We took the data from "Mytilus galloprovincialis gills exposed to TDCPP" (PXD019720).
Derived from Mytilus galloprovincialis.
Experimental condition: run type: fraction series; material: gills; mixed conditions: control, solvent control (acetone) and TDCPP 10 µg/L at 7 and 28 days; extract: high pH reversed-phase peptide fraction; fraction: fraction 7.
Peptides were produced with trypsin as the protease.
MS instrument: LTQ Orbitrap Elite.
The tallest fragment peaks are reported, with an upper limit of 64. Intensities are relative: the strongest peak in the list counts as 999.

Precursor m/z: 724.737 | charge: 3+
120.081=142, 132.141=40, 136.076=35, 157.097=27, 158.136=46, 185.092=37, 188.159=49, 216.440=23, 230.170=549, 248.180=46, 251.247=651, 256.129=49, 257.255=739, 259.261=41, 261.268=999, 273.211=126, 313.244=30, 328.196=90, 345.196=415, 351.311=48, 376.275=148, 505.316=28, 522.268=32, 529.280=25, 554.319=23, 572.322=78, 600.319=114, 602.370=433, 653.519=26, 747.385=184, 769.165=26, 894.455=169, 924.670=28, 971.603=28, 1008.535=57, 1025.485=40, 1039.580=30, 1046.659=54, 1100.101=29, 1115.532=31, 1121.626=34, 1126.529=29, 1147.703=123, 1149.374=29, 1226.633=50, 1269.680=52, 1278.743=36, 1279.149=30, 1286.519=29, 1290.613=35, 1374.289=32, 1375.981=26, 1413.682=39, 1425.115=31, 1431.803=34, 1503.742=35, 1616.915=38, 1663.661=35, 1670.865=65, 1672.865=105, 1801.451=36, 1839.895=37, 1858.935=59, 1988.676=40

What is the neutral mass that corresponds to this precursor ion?
Neutral mass = 3 × (m/z − 1.00728) = 2171.189 Da.

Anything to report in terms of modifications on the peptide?
Yes, this peptide carries a TMT 6/10/11-plex tag on the N-terminus, a TMT 6/10/11-plex tag on K10 and a TMT 6/10/11-plex tag on K13.

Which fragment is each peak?
y1 = 376.275, y2 = 505.316, y3 = 602.370, y5 = 1046.659, y6 = 1147.703, y7 = 1278.743, b1 = 345.196, b3 = 529.280, b4 = 600.319, b5 = 747.385, b6 = 894.455, b7 = 1025.485, a4 = 572.322, internal PSA = 256.129, Imm-F = 120.081, whole tag = 230.170

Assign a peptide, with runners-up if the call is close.
[TMT6plex]-DPSAFFMTSK[TMT6plex]PEK[TMT6plex]
Probability: 99%
Other contenders: none found

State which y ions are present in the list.
y1, y2, y3, y5, y6 and y7.

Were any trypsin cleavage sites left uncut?
None were missed.